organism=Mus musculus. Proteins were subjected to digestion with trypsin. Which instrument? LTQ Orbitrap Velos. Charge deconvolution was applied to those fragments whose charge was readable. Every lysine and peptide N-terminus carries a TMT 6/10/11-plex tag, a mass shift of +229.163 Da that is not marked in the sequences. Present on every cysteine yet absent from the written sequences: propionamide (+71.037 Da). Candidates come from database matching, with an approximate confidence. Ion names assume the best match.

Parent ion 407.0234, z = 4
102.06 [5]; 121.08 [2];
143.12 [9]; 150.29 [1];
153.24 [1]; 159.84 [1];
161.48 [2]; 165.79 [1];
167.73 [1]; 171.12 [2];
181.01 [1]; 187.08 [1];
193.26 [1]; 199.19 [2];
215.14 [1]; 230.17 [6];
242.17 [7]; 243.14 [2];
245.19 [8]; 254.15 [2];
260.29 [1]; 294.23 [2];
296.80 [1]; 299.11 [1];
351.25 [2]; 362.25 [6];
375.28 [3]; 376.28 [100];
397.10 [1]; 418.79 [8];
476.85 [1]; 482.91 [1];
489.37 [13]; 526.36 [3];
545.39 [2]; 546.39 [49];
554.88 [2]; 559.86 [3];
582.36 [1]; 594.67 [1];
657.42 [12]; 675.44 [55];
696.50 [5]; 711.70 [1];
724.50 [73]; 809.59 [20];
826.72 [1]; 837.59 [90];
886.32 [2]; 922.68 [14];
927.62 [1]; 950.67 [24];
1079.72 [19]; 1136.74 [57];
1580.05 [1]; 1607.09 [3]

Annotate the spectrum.
376.28 is y1 | 489.37 is y2 | 245.19 is y2(2+) | 546.39 is y3 | 675.44 is y4 | 294.23 is b1(2+) | 724.50 is b2 | 242.17 is b2(3+) | 837.59 is b3 | 950.67 is b4 | 1079.72 is b5 | 1136.74 is b6 | 657.42 is y4-18 | 696.50 is a2 | 809.59 is a3 | 922.68 is a4 | 143.12 is int(GL-28) | 171.12 is int(GL) | 187.08 is int(EG) | 215.14 is int(IE-28) | 243.14 is int(IE) | 102.06 is imm. E | 230.17 is intact tag

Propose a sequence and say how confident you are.
KHIIEGLK
Reliability: 0.99

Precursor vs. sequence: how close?
Against the calculated m/z of 407.0234, the error is 0.0 ppm.